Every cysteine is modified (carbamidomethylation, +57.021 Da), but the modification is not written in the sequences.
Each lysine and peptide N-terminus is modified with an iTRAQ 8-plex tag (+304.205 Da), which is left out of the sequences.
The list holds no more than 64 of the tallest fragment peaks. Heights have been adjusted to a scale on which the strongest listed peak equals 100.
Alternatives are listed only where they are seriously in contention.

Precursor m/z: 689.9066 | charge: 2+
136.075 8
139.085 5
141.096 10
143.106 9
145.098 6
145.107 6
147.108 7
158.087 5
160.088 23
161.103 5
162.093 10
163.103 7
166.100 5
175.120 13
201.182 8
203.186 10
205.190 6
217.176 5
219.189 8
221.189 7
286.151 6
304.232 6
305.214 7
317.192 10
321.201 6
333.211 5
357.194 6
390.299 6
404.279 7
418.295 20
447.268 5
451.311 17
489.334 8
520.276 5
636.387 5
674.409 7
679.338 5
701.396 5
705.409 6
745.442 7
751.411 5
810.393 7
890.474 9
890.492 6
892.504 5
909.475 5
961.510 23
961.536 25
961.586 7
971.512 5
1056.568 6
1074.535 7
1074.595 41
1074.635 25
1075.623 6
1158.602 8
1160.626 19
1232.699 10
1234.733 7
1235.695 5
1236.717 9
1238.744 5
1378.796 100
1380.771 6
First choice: LAANAFLAQR 0.99
Modified residues: only the fixed ones; Elemental formula: C55[13C]7H103N18[15N]O16; Precursor mass error: -3.5 ppm; Matched intensity: 32%; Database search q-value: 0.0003; Protein match: UDP-glucose 6-dehydrogenase (Ugdh, O70475); Protein's organism: Mus musculus; Residues the ladder does not order: A3-N4, L7-Q9
Fragment assignments: 175.120 = y1+ +R; 705.409 = y6+; 890.492 = y8+ +AN; 961.510 = y9+ +A; 418.295 = b1+ +L; 489.334 = b2+ +A; 674.409 = b4+ +AN; 745.442 = b5+ +A; 892.504 = b6+ +F; 286.151 = y2-NH3+; 357.194 = y3-NH3+; 390.299 = a1+; 1378.796 = precursor+

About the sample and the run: Sample from Mus musculus. Sample conditions: material: cultured fibroblast cells; time: 24 h treatment; medium: DMEM with 10% fetal bovine serum; mixed in run: normal NIH-3T3 and Ras-transformed NIH-3T3 cells treated with vehicle (DMSO), geldanamycin, PU-H71 or pochoxime A. Proteins were subjected to digestion with trypsin. The peptides were measured on TripleTOF 5600.